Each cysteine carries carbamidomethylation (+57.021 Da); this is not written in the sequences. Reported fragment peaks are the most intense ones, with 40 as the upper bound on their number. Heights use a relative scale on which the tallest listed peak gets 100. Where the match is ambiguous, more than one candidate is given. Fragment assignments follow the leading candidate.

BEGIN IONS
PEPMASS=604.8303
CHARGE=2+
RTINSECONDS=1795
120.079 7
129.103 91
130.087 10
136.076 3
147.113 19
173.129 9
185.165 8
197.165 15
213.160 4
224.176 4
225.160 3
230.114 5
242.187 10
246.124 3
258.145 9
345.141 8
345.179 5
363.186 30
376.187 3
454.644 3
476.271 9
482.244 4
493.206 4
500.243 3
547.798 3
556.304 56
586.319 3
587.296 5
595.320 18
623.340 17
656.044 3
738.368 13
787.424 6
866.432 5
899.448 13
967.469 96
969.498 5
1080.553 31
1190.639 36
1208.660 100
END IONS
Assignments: immonium F = 120.079, y1-H2O = 129.103, y1-NH3 = 130.087, y1 = 147.113, b2-H2O = 224.176, b2-NH3 = 225.160, internal-TQ = 230.114, b2 = 242.187, y2-H2O = 258.145, internal-TQD = 345.141, y3-H2O = 345.179, y3 = 363.186, internal-DFI = 376.187, y4 = 476.271, b5 = 586.319, y5 = 623.340, y6 = 738.368, y7 = 866.432, y8 = 967.469, y9 = 1080.553, prec = 1208.660
Peptide: KITQDFISEK (confidence 99%)
Modifications: none
Molecular formula: C54H89N13O18
Calculated monoisotopic mass: 1207.6449 Da
Bonds covered: 8 of 9
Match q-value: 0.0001
From protein: Signal peptidase complex subunit 2 (SPC25, Q9NFA0)
Position in protein: 26-35
Organism: Plasmodium falciparum
Observed mass: 1207.646 Da
Residues the ladder does not order: S8-E9

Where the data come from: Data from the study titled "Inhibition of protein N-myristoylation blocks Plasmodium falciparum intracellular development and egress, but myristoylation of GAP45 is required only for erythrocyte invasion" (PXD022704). Organism: Plasmodium falciparum 3D7. Sample details: strain: 3D7; material: schizont-stage parasites (saponin-lysed infected erythrocytes); treatment: vehicle (DMSO); time: 11 hours labelling, 34 to 45 hours post-invasion; medium: RPMI 1640 with Albumax II; extract: YnMyr-labelled proteins, neutravidin enriched. The proteins had been digested by trypsin. The instrument in this experiment was Q Exactive.